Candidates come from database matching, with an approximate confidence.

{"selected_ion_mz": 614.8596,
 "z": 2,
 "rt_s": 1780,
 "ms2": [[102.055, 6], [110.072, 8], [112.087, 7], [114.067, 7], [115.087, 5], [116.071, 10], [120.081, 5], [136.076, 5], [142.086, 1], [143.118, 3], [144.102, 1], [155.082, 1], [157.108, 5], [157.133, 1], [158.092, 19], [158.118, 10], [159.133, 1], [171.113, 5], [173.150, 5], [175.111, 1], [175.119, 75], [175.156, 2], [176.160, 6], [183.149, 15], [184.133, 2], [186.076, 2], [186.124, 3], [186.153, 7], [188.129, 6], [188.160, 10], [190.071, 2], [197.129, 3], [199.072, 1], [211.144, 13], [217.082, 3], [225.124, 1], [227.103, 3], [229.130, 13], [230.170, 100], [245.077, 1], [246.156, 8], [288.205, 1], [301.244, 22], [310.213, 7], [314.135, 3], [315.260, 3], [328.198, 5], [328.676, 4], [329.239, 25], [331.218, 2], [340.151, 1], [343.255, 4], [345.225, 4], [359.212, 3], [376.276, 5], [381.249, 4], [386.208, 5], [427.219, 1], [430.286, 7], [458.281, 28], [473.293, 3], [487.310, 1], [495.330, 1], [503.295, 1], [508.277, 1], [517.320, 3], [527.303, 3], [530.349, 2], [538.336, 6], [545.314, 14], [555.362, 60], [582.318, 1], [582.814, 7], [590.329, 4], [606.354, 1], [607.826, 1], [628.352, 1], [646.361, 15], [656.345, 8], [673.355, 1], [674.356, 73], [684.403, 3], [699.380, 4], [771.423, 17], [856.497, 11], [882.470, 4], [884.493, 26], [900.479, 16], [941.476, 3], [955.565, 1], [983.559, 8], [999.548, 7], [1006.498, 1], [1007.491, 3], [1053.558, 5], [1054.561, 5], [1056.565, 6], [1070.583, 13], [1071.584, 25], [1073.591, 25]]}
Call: (+229.16)-VESEPIVAR [0.99]
PTMs: a TMT 6/10/11-plex tag on the N-terminus | Molecular formula: C51[13C]4H94N13[15N]O17 | Monoisotopic mass: 1227.7026 Da | Mass error: +1.7 ppm | Backbone bonds with an ion: 7 of 8 | Protein's organism: Mus musculus | Termini: one end was not made by the enzyme
Peak annotations: 102.055 (E immonium), 112.087 (R-NH3 immonium), 143.118 (int. VA-CO), 157.108 (y1-H2O), 158.092 (y1-NH3), 171.113 (int. VA), 175.119 (y1), 183.149 (int. PI-CO), 199.072 (int. ES-H2O), 211.144 (int. PI), 217.082 (int. ES), 227.103 (int. EP), 229.130 (y2-NH3), 230.170 (intact tag), 246.156 (y2), 301.244 (a1), 310.213 (int. PIV), 314.135 (int. SEP), 328.198 (y3-NH3), 329.239 (b1), 345.225 (y3), 381.249 (int. PIVA), 427.219 (int. SEPI), 430.286 (a2), 458.281 (b2), 517.320 (a3), 527.303 (b3-H2O), 538.336 (y5-NH3), 545.314 (b3), 555.362 (y5), 646.361 (a4), 656.345 (b4-H2O), 674.356 (b4), 684.403 (y6), 856.497 (a6), 882.470 (y8-H2O), 884.493 (b6), 900.479 (y8), 955.565 (a7), 983.559 (b7)

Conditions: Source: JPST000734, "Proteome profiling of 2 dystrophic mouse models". Source species: Mus musculus. Recorded for this sample: strain: C57BL/6 background; material: tibialis anterior muscle; health: mixed: healthy and Duchenne muscular dystrophy models; time: 80 weeks of age; multiplexed genotypes: wild type, mdx, mdx52 (3 mice each); fraction: IEF fraction 47. Proteolytic enzyme: trypsin. Fragmentation was carried out by HCD, with Q Exactive as the instrument.